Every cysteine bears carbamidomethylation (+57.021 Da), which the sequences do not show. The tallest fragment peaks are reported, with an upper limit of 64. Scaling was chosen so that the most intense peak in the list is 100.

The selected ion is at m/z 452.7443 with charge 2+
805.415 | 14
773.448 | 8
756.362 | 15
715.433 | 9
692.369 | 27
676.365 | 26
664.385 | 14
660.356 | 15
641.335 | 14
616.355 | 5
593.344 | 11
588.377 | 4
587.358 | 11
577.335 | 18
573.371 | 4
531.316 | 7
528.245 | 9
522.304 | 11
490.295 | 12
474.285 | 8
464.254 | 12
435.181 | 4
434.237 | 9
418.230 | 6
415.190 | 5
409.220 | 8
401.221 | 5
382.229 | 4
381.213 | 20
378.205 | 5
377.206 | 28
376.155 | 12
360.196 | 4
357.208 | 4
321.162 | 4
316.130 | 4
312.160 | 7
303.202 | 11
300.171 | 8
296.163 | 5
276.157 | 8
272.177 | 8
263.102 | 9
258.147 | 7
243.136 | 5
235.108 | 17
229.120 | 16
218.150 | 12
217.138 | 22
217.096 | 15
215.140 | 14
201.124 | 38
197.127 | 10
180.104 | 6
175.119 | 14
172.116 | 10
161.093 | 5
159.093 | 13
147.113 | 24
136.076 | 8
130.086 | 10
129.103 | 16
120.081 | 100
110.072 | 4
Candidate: VEWLTEK, probability 0.99
Modified residues: none
Theoretical neutral mass: 903.4702 Da
Mass error: +4.3 ppm
Bond coverage: 6 of 6
Order taken from the database: none
What each peak is: [(129.103, "y1-H2O"), (130.086, "y1-NH3"), (147.113, "y1"), (159.093, "Imm-W"), (201.124, "a2"), (229.120, "b2"), (258.147, "y2-H2O"), (276.157, "y2"), (377.206, "y3"), (401.221, "int. WLT"), (415.190, "b3"), (490.295, "y4"), (676.365, "y5"), (805.415, "y6")]

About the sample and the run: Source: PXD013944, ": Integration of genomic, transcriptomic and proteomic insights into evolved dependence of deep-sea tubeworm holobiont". Sample details: organism: Paraescarpia echinospica with endosymbiont; material: trophosome; setting: deep-sea cold seep. The peptides come from proteins digested with trypsin. Analysis was carried out on LTQ Orbitrap.